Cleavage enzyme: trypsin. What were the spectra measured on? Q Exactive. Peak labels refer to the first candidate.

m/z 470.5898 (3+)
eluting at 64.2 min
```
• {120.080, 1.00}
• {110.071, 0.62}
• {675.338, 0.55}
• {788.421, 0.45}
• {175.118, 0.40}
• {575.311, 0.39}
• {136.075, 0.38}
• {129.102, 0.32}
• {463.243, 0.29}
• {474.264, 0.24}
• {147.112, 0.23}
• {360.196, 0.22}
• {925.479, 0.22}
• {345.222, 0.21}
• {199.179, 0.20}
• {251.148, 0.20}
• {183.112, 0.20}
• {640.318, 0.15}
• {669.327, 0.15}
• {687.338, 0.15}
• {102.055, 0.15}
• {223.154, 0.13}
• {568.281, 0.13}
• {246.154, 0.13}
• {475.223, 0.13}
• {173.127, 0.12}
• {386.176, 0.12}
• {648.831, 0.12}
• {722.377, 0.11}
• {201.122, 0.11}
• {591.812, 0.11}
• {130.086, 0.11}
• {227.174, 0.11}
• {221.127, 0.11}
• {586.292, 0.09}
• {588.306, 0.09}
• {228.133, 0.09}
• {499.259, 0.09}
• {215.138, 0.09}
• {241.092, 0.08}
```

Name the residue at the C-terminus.
It is arginine (R).

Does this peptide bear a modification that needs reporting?
No, none.

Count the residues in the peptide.
13 amino acid residues.

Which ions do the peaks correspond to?
110.071 = imm H, 173.127 = int SI-CO, 175.118 = y1, 183.112 = int SI-H2O, 201.122 = int SI, 223.154 = int IH-CO, 228.133 = b2, 246.154 = y2, 251.148 = int IH, 360.196 = y3, 463.243 = y8^2, 475.223 = y4, 588.306 = y5, 591.812 = y11^2, 640.318 = y12-NH3^2, 648.831 = y12^2, 675.338 = y6, 788.421 = y7, 925.479 = y8

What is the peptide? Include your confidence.
LNGSIHLSIDNAR [firm, 99%]
Likely interfering peptide: NRDLSTFTEVAR (3+), giving 345.222 = y3, 386.176 = b3, 474.264 = y4, 499.259 = b4, 575.311 = y5, 586.292 = b5, 687.338 = b6, 722.377 = y6